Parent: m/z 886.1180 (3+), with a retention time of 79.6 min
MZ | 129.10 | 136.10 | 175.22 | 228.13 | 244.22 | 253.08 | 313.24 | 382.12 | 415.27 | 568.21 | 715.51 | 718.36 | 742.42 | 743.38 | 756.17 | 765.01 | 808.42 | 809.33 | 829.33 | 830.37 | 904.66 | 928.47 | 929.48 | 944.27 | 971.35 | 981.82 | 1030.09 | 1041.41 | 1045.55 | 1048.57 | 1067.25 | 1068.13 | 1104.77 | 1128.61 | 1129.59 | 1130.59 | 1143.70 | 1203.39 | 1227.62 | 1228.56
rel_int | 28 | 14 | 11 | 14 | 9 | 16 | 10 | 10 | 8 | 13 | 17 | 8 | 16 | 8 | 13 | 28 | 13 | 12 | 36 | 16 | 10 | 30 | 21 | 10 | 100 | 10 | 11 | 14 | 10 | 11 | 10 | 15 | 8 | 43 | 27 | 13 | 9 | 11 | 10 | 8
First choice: HDEWIKFDDDKVSIVSPEDILR (prob. 0.90)
Modified residues: none; Formula: C119H182N30O39; Calculated mass: 2655.3180 Da; Mass error: +5.3 ppm; Share of listed intensity explained: 50%; Backbone bonds with an ion: 10 of 21; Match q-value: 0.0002; Protein's organism: Xenopus laevis
Assigned peaks: y10 at 1128.61, y7 at 829.33, y8 at 928.47, b12(2+) at 765.01, y10 isotope at 1129.59, y8 isotope at 929.48, b11(2+) at 715.51, y7 isotope at 830.37, b2 at 253.08, y6 at 742.42, b13(2+) at 808.42, b4 at 568.21, y1 at 175.22, y18(2+) at 1045.55, y11 at 1227.62, b3 at 382.12, y11 isotope at 1228.56, y6 isotope at 743.38, y7(2+) at 415.27

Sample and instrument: The origin of the sample is Xenopus laevis. Experimental condition: material: egg extract; extract: biotinylated H3.3 N-terminal tail peptide pull-down, streptavidin beads. The digest was prepared with trypsin. Peptides were fragmented with HCD and the spectra were recorded on Orbitrap Fusion. Fragment masses are of low resolution, good to about 0.5 m/z.